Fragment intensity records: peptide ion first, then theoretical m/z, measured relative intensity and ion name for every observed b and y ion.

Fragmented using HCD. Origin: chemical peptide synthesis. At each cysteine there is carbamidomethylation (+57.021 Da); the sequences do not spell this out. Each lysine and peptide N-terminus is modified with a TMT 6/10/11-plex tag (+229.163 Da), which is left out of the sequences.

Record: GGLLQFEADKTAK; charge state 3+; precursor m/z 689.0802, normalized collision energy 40
(287.192 170) <b1>
(344.213 360) <b2>
(376.276 430) <y1>
(447.313 320) <y2>
(453.313 999) <y4++>
(457.297 819) <b3>
(510.826 90) <y5++>
(546.345 240) <y6++>
(548.361 350) <y3>
(570.381 579) <b4>
(610.866 80) <y7++>
(684.400 130) <y8++>
(698.440 579) <b5>
(759.440 90) <b10++>
(804.972 110) <y10++>
(809.964 60) <b11++>
(845.508 210) <b6>
(861.514 20) <y11++>
(890.024 40) <y12++>
(905.618 130) <y4>
(974.551 240) <b7>
(1020.645 60) <y5>
(1045.588 100) <b8>
(1091.682 90) <y6>
(1160.615 340) <b9>
(1220.725 70) <y7>
(1367.793 70) <y8>
(1495.852 20) <y9>

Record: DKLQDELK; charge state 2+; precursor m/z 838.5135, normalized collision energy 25
(345.197 100) <b1>
(376.276 170) <y1>
(489.360 140) <y2>
(529.816 60) <b5++>
(594.337 40) <b6++>
(618.402 559) <y3>
(650.879 40) <b7++>
(666.419 999) <y7++>
(702.455 50) <b2>
(733.429 50) <y4>
(815.539 50) <b3>
(861.488 50) <y5>
(943.598 60) <b4>
(974.572 50) <y6>
(1058.625 619) <b5>
(1187.667 140) <b6>
(1300.751 120) <b7>
(1331.830 90) <y7>

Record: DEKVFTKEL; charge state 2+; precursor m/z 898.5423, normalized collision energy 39
(345.197 979) <b1>
(474.240 460) <b2>
(539.321 70) <b5++>
(618.402 360) <y3>
(661.926 110) <y7++>
(719.450 390) <y4>
(726.447 480) <y8++>
(768.474 230) <b7++>
(831.498 999) <b3>
(832.995 330) <b8++>
(866.518 569) <y5>
(930.566 599) <b4>
(965.587 280) <y6>
(1077.635 390) <b5>
(1178.682 160) <b6>
(1451.887 110) <y8>

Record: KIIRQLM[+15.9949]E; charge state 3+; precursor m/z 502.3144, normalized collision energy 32
(148.060 777) <y1>
(294.218 592) <b1++>
(295.096 518) <y2>
(350.760 592) <b2++>
(407.302 481) <b3++>
(485.352 999) <b4++>
(549.382 148) <b5++>
(605.924 296) <b6++>
(679.441 111) <b7++>
(692.340 148) <y5>
(805.424 148) <y6>
(918.508 148) <y7>

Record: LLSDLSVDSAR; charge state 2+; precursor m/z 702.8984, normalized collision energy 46
(175.119 759) <y1>
(246.156 100) <y2>
(333.188 999) <y3>
(343.254 519) <b1>
(448.215 80) <y4>
(456.338 200) <b2>
(543.370 90) <b3>
(547.283 30) <y5>
(634.315 60) <y6>
(658.397 789) <b4>
(747.400 340) <y7>
(771.481 160) <b5>
(858.513 150) <b6>
(862.427 30) <y8>
(949.458 50) <y9>
(1062.543 60) <y10>
(1072.609 40) <b8>

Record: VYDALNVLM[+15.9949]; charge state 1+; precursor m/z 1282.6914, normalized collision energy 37
(166.053 20) <y1>
(279.137 20) <y2>
(329.239 260) <b1>
(492.302 120) <b2>
(607.329 999) <b3>
(678.366 500) <b4>
(791.450 310) <b5>
(905.493 470) <b6>
(1004.561 110) <b7>
(1117.646 20) <b8>

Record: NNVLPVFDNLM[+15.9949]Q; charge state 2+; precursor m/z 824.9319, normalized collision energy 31
(147.076 80) <y1>
(294.112 380) <y2>
(407.196 40) <y3>
(458.256 80) <b2>
(521.239 10) <y4>
(557.324 330) <b3>
(670.409 999) <b4>
(767.461 40) <b5>
(783.334 20) <y6>
(866.530 290) <b6>
(979.455 50) <y8>
(1013.598 100) <b7>
(1128.625 100) <b8>
(1242.668 150) <b9>
(1355.752 90) <b10>
(1502.787 10) <b11>

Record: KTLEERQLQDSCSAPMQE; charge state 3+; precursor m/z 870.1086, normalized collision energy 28
(148.060 10) <y1>
(276.119 180) <y2>
(407.159 30) <y3>
(465.805 10) <b4++>
(504.212 490) <y4>
(575.249 40) <y5>
(587.428 10) <b1>
(728.948 30) <b8++>
(792.977 50) <b9++>
(850.491 180) <b10++>
(894.007 30) <b11++>
(974.022 50) <b12++>
(1017.538 200) <b13++>
(1053.057 999) <b14++>
(1101.583 20) <b15++>
(1167.103 190) <b16++>

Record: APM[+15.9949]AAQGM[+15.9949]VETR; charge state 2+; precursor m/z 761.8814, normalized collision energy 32
(175.119 95) <y1>
(276.167 428) <y2>
(301.207 999) <b1>
(611.781 190) <y11++>
(687.370 190) <b5>
(708.334 48) <y6>
(815.428 48) <b6>
(978.467 48) <y9>
(1222.555 190) <y11>
(1247.596 48) <b10>